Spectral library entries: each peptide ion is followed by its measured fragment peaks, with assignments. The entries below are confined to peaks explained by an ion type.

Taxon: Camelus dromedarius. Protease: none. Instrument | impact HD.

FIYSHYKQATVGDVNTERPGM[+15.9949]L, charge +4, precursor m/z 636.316
261.158 5 b(2)+
433.211 11 y(4)+
458.217 14 y(8)-H2O++
504.248 13 b(13)+++
507.752 5 y(9)-H2O++
589.310 14 y(5)+
611.806 9 b(10)-NH3++
620.313 39 b(10)++
631.816 9 precursor-H2O++++
654.354 6 y(6)-CH4SO+
661.337 11 b(11)-NH3++
669.845 14 b(11)++
704.019 7 b(18)+++
718.355 23 y(6)+
746.867 11 b(13)-H2O++
804.386 6 b(21)+++
805.402 13 b(14)++
811.382 6 b(6)+
819.405 21 y(7)+
862.426 9 b(15)++
915.427 10 y(8)-H2O+
933.448 11 y(8)+
1049.535 7 b(8)-H2O+
1138.561 16 b(9)+
1395.688 6 b(12)+
1510.730 100 b(13)+
How sure: 90%
Alternatives: FIYSHYKQATVGDVNTERP[+15.9949]GML, 5%